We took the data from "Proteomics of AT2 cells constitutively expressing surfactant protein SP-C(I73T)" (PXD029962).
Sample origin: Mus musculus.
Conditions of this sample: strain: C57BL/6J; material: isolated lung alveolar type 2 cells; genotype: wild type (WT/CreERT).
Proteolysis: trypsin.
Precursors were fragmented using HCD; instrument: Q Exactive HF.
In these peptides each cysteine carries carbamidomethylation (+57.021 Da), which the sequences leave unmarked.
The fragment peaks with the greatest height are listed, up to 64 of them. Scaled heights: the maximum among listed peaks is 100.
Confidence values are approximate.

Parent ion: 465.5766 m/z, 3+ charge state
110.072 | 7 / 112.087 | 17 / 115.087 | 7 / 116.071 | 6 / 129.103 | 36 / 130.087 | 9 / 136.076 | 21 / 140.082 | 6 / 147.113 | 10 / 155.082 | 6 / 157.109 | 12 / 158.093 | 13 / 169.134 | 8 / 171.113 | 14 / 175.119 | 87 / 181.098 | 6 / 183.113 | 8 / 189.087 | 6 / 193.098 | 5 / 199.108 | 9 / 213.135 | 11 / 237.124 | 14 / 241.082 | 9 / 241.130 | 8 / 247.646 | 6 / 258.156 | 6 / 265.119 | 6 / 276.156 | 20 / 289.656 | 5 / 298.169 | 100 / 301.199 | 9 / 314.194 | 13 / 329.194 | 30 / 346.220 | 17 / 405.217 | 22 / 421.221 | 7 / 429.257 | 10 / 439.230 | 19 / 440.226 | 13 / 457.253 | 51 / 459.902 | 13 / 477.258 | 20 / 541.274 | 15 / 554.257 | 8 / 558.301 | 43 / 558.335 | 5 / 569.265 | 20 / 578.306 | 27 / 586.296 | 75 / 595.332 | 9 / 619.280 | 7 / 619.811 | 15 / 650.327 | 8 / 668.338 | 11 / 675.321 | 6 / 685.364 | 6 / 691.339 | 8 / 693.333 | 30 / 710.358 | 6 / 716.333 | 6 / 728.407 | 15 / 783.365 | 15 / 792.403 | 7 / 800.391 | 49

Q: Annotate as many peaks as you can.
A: y4++ 298.169 | y1 175.119 | b5 586.296 | b4 457.253 | b7 800.391 | a5 558.301 | y5-NH3 693.333 | b3 329.194 | y4-NH3 578.306 | y6++ 405.217 | Imm-Y 136.076 | b5-NH3 569.265 | y3-NH3 477.258 | Imm-R-NH3 112.087 | b7-NH3 783.365 | y10++ 619.811 | int. TY-CO 237.124 | y2-NH3 314.194 | b4-NH3 440.226 | y1-NH3 158.093 | prec-NH3+++ 459.902 | y1-H2O 157.109 | b6-NH3 668.338 | a4 429.257 | a3 301.199 | y4 595.332 | b2-NH3 241.130 | y6-NH3 792.403 | int. TYR 421.221 | int. TY 265.119 | b2 258.156 | b6 685.364 | y3++ 247.646 | y5 710.358 | y4-NH3++ 289.656

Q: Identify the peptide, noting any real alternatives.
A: RTAQEVDTYRR
P(correct): 0.99

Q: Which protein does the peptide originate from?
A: Probable ATP-dependent RNA helicase DDX5 (Ddx5, Q61656), residues 68 to 78 (shared; other genes: 1).